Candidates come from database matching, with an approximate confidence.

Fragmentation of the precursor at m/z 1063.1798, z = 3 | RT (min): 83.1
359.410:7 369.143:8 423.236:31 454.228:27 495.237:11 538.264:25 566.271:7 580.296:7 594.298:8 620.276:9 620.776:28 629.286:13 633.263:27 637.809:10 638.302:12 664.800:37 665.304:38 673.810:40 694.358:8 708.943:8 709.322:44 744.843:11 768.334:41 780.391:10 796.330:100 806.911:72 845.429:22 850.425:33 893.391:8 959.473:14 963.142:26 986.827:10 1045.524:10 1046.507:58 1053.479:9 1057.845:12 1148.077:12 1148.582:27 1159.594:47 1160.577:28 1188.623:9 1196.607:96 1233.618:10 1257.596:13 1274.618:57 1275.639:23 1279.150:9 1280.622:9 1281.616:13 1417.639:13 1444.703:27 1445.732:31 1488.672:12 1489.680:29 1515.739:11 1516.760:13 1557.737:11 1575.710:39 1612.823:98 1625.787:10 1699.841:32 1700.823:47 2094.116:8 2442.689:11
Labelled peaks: 423.236: y3 | 538.264: y4 | 845.429: y7 | 959.473: y8 | 1046.507: y9 | 1159.594: y10 | 580.296: y10^2 | 1274.618: y11 | 637.809: y11^2 | 694.358: y12^2 | 1444.703: y13 | 1515.739: y14 | 1612.823: y15 | 806.911: y15^2 | 1699.841: y16 | 850.425: y16^2 | 1148.077: y23^2 | 1196.607: y24^2 | 633.263: b6 | 796.330: b7 | 893.391: b8 | 673.810: b13^2 | 1417.639: b14 | 709.322: b14^2 | 1488.672: b15 | 744.843: b15^2 | 1575.710: b16 | 1257.596: y11-NH3 | 629.286: b12-H2O^2 | 664.800: b13-H2O^2 | 768.334: a7 | 454.228: internal PPSTA | 495.237: internal PPHY | 665.304: b13-H2O^2 M+1 | 1148.582: y23^2 M+1
Assignment: DDAPPHYPPPSTAAASPAGLDLSNGHLDTFR
Chance of being right: 0.99
Not ruled out: none close
Chemical formula: C140H207N39O47; Monoisotopic mass: 3186.5007 Da; Mass error: +5.3 ppm; Protein: Zinc finger and BTB domain-containing protein 7B (ZBTB7B, O15156); Location: 465-495; Observed mass: 3186.518 Da

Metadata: In terms of species, the sample is from Homo sapiens. Conditions of this sample: treatment: SP1 motif DNA; method: label-free; reduction/alkylation: TCEP and MMTS. Protein cleavage by trypsin. The fragmentation method was HCD.